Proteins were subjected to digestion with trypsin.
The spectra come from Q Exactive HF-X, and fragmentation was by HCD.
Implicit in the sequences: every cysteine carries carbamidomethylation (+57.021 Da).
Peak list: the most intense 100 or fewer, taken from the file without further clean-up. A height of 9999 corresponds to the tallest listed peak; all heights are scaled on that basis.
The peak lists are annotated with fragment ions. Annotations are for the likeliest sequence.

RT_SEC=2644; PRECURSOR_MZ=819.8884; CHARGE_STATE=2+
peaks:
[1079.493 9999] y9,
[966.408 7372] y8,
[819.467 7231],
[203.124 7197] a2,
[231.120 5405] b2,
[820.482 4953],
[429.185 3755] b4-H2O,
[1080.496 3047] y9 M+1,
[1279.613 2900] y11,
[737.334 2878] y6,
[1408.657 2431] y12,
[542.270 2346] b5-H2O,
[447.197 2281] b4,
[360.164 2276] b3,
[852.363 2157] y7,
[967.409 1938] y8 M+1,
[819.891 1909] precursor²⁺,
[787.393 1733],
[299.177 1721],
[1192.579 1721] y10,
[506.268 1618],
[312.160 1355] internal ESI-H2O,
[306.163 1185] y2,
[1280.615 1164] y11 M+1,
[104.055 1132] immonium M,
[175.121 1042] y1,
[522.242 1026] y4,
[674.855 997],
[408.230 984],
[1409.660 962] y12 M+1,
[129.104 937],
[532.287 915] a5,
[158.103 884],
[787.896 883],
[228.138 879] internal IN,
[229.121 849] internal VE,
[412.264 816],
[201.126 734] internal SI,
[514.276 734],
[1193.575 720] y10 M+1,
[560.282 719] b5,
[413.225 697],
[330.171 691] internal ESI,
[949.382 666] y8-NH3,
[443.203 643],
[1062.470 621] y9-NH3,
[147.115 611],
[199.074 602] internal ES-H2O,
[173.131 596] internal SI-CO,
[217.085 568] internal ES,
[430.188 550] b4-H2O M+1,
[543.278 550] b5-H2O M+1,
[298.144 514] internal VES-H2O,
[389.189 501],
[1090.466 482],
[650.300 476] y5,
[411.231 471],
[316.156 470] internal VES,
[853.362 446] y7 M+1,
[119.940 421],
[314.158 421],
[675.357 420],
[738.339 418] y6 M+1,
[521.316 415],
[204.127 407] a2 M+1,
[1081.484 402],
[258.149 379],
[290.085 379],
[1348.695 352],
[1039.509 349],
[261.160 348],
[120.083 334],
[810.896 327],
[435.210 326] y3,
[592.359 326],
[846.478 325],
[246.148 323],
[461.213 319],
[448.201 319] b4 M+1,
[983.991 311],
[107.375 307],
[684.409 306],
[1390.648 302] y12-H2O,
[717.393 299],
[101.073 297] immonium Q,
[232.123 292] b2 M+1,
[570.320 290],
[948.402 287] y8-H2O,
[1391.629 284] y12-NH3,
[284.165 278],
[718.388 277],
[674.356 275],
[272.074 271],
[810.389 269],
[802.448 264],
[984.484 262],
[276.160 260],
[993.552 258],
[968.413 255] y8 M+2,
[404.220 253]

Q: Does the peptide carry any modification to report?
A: No, none.

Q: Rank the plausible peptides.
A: MVESIINDSQSEMR [near certain]

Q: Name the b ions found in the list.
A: b2, b3, b4 and b5.